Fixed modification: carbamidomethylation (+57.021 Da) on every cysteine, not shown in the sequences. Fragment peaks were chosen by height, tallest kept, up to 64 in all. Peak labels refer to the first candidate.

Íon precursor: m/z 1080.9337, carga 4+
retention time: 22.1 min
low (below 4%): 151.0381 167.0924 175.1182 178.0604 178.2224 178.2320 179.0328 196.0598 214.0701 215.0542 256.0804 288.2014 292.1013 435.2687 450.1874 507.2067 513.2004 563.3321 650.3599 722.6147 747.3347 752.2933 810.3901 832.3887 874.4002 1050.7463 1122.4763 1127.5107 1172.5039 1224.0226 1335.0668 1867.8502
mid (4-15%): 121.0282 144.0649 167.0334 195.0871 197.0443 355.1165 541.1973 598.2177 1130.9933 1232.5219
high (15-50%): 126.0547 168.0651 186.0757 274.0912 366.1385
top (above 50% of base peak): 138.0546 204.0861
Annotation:
y1+ +R: 175.1182
y2+ +L: 288.2014
y3+ +F: 435.2687
y4+ +Q: 563.3321
y5+ +S: 650.3599
y6+ +C: 810.3901
y14++: 832.3887
b2+ +GH: 195.0871
b3+ +C: 355.1165
b3++: 178.0604
b4+ +W: 541.1973
b5+ +G: 598.2177
b7+ +PG: 752.2933
a2+: 167.0924
a4+: 513.2004
oxonium HexNAc fragment: 138.0546
oxonium HexNAc fragment: 144.0649
oxonium HexNAc-2H2O: 168.0651
oxonium HexNAc-H2O: 186.0757
oxonium HexNAc: 204.0861
oxonium NeuAc-H2O: 274.0912
oxonium NeuAc: 292.1013
oxonium HexHexNAc: 366.1385
Y0++: 1130.9933
Y1++: 1232.5219
Suggested sequence: GHCWGPGPTQCVNCSQFLR carrying about 2060 Da of N-glycan of unsettled composition
Match confidence: probable
Observed mass: 4319.706 Da

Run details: Derived from Homo sapiens. Experimental condition: material: ErbB2 immunoprecipitate, gel band. The sample was digested using trypsin. Fragmentation: HCD; instrument: Orbitrap Fusion.